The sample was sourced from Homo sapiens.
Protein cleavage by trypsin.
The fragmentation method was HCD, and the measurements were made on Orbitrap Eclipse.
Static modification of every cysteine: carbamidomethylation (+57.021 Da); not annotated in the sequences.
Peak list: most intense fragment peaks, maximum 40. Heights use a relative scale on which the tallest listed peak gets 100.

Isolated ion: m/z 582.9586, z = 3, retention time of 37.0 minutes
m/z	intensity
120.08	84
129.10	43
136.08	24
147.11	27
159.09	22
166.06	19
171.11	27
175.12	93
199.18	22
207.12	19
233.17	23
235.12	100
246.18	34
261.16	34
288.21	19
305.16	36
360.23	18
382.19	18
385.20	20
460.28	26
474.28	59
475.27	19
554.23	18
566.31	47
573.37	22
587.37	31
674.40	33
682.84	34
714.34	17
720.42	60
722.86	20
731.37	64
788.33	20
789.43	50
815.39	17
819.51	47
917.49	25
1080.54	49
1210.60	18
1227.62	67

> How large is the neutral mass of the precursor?
The value is 1745.854 Da, the product of (m/z − 1.00728) and 3.

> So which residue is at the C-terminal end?
Arginine, written R.

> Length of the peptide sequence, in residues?
The peptide is 14 residues long.

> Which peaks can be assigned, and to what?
[(235.12, "internal-PH"), (175.12, "y1"), (120.08, "imm F"), (1227.62, "y9"), (731.37, "y11^2"), (474.28, "y3"), (789.43, "y6"), (1080.54, "y8"), (682.84, "y10^2"), (674.40, "y5"), (587.37, "y4"), (171.11, "b2"), (917.49, "y7"), (136.08, "imm Y"), (159.09, "imm W"), (788.33, "internal-PHFYQD"), (722.86, "y11-NH3^2"), (288.21, "y2"), (207.12, "internal-PH-CO"), (1210.60, "y9-NH3"), (382.19, "internal-PHF")]

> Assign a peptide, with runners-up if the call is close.
- LGDPHFYQDSLWLR	99%

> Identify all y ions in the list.
y1, y2, y3, y4, y5, y6, y7, y8, y9, y10 and y11.

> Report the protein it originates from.
Transmembrane protein 138 (TMEM138, Q9NPI0), residues 141 to 154.